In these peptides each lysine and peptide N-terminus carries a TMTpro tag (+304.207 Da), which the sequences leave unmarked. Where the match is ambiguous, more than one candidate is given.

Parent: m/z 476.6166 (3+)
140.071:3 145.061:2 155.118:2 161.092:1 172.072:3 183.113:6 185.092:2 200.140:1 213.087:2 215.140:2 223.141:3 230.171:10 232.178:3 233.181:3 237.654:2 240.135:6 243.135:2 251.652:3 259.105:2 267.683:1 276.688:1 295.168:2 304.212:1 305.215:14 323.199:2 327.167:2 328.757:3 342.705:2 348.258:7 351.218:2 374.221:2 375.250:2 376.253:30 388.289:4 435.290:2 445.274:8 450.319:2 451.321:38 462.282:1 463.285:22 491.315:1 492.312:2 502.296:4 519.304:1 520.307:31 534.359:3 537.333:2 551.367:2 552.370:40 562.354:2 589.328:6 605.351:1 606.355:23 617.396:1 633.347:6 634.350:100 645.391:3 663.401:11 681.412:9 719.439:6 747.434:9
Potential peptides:
1. ASGNLETK (near certain)
Monoisotopic mass: 1426.8277 Da
Mass error: +0.2 ppm
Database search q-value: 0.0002
Measured neutral mass: 1426.828 Da
Fragment annotation:
140.071 3 none
145.061 2 int. SG
155.118 2 none
161.092 1 none
172.072 3 int. GN
183.113 6 none
185.092 2 none
200.140 1 none
213.087 2 none
215.140 2 int. LE-CO
223.141 3 none
230.171 10 none
232.178 3 none
233.181 3 none
237.654 2 none
240.135 6 none
243.135 2 int. LE
251.652 3 none
259.105 2 int. SGN
267.683 1 y2-H2O 2+
276.688 1 y2 2+
295.168 2 none
304.212 1 none
305.215 14 whole tag
323.199 2 none
327.167 2 none
328.757 3 none
342.705 2 none
348.258 7 a1
351.218 2 none
374.221 2 none
375.250 2 none
376.253 30 b1
388.289 4 none
435.290 2 a2
445.274 8 b2-H2O
450.319 2 none
451.321 38 y1
462.282 1 none
463.285 22 b2
491.315 1 none
492.312 2 a3
502.296 4 b3-H2O
519.304 1 none
520.307 31 b3
534.359 3 y2-H2O
537.333 2 none
551.367 2 none
552.370 40 y2
562.354 2 none
589.328 6 none
605.351 1 none
606.355 23 a4
617.396 1 none
633.347 6 none
634.350 100 b4
645.391 3 none
663.401 11 y3-H2O
681.412 9 y3
719.439 6 a5
747.434 9 b5

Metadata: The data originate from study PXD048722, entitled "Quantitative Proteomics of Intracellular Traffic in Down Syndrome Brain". Species: Mus musculus. Sample details: strain: Ts65Dn x B6C3F1 offspring; material: cerebral cortex synaptic fraction; extract: Triton-insoluble synaptic fraction. The enzyme used for digestion was trypsin. Instrument of acquisition: Orbitrap Fusion.